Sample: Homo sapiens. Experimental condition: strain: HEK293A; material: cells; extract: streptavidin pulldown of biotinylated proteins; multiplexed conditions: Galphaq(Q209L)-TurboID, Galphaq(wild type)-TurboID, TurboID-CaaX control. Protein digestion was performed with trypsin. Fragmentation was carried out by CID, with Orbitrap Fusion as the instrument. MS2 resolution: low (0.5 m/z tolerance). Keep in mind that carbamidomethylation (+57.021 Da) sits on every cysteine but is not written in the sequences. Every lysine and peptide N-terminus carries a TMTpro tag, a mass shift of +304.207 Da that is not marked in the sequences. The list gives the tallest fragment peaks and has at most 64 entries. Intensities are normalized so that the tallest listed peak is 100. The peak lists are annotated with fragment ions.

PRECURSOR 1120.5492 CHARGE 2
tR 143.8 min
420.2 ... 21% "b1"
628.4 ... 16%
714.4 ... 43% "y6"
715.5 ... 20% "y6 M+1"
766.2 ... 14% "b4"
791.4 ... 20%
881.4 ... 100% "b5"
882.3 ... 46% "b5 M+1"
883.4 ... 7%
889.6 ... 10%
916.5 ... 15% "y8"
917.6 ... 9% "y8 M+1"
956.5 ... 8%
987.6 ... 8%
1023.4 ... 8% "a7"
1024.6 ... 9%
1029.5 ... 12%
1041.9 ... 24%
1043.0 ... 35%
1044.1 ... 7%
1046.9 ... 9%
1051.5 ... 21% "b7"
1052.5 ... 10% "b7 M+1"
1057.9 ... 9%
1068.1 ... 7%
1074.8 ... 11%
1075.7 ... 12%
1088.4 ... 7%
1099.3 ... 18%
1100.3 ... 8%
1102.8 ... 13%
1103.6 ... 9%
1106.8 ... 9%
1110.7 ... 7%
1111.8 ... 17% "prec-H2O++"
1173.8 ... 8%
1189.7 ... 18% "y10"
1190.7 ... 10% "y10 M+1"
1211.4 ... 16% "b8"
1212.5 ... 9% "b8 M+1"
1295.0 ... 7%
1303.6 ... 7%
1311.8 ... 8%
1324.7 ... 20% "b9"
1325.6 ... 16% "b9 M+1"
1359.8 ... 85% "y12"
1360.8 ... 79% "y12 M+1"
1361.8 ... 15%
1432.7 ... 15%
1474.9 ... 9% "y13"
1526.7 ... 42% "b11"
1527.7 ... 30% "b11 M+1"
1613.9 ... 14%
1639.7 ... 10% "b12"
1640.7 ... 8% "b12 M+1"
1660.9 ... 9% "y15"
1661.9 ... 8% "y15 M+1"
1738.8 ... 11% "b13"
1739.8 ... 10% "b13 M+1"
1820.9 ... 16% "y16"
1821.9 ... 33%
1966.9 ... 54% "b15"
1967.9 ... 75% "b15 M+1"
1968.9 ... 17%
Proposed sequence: DCGEDGLCISDLVLDVR
Confidence: confident, 99%
Other candidates: none close
Modifications: only the fixed ones
Mass error: +2.4 ppm
Intensity explained: 68%
Cleavages seen: 11 of 16
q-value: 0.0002
From protein: Integrin alpha-2 (ITGA2, P17301)
Order not fixed by the main ion series: G3-E4, G6-L7, S10-D11, L14-D15, V16-R17